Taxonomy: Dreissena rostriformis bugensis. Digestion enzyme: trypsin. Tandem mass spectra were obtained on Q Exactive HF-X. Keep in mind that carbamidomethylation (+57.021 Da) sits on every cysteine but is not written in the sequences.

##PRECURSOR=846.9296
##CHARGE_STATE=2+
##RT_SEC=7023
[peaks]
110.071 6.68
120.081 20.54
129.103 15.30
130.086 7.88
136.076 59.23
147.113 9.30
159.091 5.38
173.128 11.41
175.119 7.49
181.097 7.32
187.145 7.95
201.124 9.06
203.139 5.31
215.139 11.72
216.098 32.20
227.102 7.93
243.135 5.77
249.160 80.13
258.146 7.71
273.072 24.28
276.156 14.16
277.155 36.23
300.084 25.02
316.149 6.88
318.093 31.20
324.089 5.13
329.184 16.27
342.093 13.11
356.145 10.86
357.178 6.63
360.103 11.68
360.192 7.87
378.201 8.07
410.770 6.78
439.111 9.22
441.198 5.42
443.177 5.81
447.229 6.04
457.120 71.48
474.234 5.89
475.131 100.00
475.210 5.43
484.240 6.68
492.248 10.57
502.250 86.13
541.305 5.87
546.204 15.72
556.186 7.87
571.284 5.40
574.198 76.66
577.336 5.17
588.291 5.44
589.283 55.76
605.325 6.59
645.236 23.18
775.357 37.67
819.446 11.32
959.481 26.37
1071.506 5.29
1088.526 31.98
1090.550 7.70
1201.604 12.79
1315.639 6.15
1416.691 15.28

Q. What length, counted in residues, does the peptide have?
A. 14 amino acid residues.

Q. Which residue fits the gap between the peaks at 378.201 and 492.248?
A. The separation is 114.047, consistent with asparagine (N) at residue mass 114.043.

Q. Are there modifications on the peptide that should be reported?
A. No, none to report.

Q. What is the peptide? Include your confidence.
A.
* YITNIELAWSPEEK	very high

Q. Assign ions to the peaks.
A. {"147.113": "y1", "276.156": "y2", "502.250": "y4", "589.283": "y5", "775.357": "y6", "959.481": "y8", "1088.526": "y9", "1201.604": "y10", "1315.639": "y11", "1416.691": "y12", "277.155": "b2", "378.201": "b3", "492.248": "b4", "605.325": "b5", "129.103": "y1-H2O", "130.086": "y1-NH3", "258.146": "y2-H2O", "484.240": "y4-H2O", "1071.506": "y9-NH3", "360.192": "b3-H2O", "474.234": "b4-H2O", "475.210": "b4-NH3", "588.291": "b5-NH3", "249.160": "a2", "577.336": "a5", "187.145": "IT-CO internal", "215.139": "IT internal", "216.098": "TN internal", "227.102": "PE internal", "243.135": "IE internal", "329.184": "ITN internal", "356.145": "PEE internal", "357.178": "NIE internal", "443.177": "SPEE internal", "136.076": "imm. Y", "159.091": "imm. W"}

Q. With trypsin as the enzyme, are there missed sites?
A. The peptide contains none.